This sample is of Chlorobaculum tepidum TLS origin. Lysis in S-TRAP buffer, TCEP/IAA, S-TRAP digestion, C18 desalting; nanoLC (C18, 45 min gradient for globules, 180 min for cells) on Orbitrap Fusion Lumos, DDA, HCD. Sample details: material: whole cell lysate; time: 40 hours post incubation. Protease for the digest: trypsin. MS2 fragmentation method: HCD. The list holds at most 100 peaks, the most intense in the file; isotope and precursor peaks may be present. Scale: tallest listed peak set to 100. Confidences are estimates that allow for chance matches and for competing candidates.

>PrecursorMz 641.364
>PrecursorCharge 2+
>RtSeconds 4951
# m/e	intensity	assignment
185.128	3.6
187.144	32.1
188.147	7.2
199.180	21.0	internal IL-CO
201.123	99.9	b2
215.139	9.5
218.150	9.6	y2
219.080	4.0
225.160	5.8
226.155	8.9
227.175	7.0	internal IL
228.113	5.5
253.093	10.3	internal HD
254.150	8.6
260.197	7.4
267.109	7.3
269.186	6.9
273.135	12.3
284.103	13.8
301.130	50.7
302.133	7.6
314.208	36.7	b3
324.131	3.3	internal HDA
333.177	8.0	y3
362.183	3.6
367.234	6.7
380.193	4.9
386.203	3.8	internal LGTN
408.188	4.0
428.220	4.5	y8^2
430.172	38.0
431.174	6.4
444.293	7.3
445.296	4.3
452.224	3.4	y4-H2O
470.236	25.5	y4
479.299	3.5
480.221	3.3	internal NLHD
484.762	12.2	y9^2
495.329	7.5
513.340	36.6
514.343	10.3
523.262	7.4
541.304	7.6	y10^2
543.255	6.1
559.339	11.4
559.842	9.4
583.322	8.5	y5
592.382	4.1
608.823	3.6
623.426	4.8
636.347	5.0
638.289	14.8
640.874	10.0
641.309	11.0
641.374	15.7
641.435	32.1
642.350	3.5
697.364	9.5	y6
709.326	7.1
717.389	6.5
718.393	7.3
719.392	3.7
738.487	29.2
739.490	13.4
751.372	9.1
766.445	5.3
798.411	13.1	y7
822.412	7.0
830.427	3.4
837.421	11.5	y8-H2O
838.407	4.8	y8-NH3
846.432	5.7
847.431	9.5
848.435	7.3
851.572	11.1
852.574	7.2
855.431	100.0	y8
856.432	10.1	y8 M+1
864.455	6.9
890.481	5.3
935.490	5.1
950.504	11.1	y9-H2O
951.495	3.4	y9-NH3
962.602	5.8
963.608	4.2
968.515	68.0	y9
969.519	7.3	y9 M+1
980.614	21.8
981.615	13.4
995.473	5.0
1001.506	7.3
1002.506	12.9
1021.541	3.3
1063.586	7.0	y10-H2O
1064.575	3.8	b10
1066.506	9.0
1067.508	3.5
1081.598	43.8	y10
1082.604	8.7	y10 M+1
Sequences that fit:
- TVILGTNLHDAK	99%
Modifications: none | Elemental formula: C56H96N16O18 | Monoisotopic mass: 1280.7089 Da | Cleavages seen: 9 of 11 | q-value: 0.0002 | Organism: Chlorobaculum tepidum | Measured neutral mass: 1280.713 Da | Specificity: one end was not made by the enzyme | Stretches of unproven order: T1-V2, A11-K12